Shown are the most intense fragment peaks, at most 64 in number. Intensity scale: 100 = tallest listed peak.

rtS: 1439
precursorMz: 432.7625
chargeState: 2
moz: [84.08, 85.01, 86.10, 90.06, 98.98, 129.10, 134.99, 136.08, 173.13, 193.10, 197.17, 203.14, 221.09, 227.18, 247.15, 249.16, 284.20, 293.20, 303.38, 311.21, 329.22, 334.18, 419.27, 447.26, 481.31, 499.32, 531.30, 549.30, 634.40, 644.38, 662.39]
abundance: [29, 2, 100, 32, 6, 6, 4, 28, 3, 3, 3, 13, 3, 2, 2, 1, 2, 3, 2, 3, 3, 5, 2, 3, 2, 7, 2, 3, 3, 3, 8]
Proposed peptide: KSILGYLA - 98%
Modifications: none
Chemical formula: C41H69N9O11
Mass error: -1.4 ppm
Matched intensity: 86%
Bond coverage: 4 of 7
Specificity: one end was not made by the enzyme
Stretches of unproven order: K1-I3, L4-G5
Peak identities:
86.10	imm(L/I)
90.06	y1
84.08	imm(K-NH3)
136.08	imm(Y)
203.14	y2
662.39	b6
499.32	b5
334.18	int(LGY)
447.26	int(ILGY)
634.40	a6
193.10	int(GY-CO)
311.21	b3-H2O
221.09	int(GY)
644.38	b6-H2O
329.22	b3
481.31	b5-H2O
284.20	int(ILG)
227.18	int(IL)

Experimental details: Digested with trypsin. Which instrument and fragmentation? Q Exactive HF and HCD.